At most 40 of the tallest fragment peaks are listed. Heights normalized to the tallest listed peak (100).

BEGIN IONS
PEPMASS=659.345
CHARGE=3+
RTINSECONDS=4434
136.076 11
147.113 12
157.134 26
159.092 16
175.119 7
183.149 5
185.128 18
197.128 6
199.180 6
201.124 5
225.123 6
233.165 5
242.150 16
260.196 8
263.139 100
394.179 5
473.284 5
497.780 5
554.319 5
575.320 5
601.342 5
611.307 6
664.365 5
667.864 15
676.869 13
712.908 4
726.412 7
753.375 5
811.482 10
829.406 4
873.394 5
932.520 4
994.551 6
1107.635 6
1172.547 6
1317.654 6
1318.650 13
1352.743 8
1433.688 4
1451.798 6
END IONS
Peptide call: KIISGVHC[Carbamidomethyl]VLTSGVMMPF 90%
Modifications: carbamidomethylation on C8; Molecular formula: C88H146N22O23S3; Intensity explained: 44%; Backbone bonds with an ion: 6 of 17; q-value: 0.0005; Protein match: Inactive ribonuclease-like protein 9 (JEQ12_017984, A0A836D054); Protein positions: 423-440; Species: Ovis aries; Termini: one end was not made by the enzyme
Peak assignments:
201.124	internal IS
263.139	y2
394.179	y3
497.780	b9^2
554.319	b10^2
667.864	b13-18^2
676.869	b13^2
726.412	b14^2
994.551	b9
1107.635	b10
1352.743	b13
1451.798	b14

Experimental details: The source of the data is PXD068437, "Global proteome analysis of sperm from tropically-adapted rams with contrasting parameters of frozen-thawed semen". The sample was sourced from Ovis aries. Recorded for this sample: strain: hair sheep. For digestion, trypsin was used. For these measurements the instrument was Q Exactive Plus.